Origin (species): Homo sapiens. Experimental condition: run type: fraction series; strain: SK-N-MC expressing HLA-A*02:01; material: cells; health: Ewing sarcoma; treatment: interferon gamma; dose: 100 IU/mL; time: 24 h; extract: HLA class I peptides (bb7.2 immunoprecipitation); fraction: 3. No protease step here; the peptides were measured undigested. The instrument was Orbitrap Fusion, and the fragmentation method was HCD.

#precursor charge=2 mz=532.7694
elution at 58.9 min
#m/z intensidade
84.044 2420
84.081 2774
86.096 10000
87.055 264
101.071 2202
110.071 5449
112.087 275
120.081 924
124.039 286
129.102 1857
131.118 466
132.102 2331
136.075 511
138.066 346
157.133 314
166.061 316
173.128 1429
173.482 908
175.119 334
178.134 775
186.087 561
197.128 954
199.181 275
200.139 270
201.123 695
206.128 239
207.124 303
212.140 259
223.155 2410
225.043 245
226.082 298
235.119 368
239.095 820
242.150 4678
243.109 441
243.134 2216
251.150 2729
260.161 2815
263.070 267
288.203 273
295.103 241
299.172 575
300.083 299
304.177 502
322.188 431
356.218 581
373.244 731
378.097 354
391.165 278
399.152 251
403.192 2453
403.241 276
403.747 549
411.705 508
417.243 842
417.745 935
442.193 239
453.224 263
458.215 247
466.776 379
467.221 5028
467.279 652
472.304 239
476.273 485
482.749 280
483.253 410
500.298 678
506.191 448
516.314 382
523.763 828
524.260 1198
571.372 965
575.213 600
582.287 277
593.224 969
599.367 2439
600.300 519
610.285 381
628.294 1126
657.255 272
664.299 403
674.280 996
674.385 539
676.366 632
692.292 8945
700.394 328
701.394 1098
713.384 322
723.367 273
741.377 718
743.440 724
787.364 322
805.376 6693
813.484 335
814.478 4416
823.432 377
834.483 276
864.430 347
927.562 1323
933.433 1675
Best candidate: KM[+15.9949]DDSVLQL
Assignment confidence: firm, 99%
Not ruled out: none
PTMs: oxidation on M2 | Formula: C44H77N11O17S | Precursor error: +2.1 ppm | Bond coverage: 6 of 8 | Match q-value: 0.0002 | Observed mass: 1063.524 Da
Fragment annotation: 84.04 imm Q-NH3, 84.08 imm K-NH3, 86.10 imm L/I, 101.07 imm Q, 132.10 y1, 212.14 b2-CH4SO, 242.15 y2-H2O, 243.13 y2-NH3, 260.16 y2, 263.07 M[+15.9949]D internal, 356.22 y3-NH3, 373.24 y3, 378.10 M[+15.9949]DD internal, 391.17 b3, 403.19 b7^2, 442.19 b4-CH4SO, 458.22 b8-H2O^2, 467.22 b8^2, 506.19 b4, 523.76 parent-H2O^2, 524.26 parent-NH3^2, 575.21 b5-H2O, 593.22 b5, 628.29 b6-CH4SO, 664.30 a6, 674.28 b6-H2O, 692.29 b6, 741.38 b7-CH4SO, 787.36 b7-H2O, 805.38 b7, 933.43 b8
Another precursor seems to contribute: HLANIVERL (2+, m/z 532.82): 251.15 b2, 288.20 y2, 322.19 b3, 417.24 y3, 516.31 y4, 743.44 y6, 814.48 y7, 927.56 y8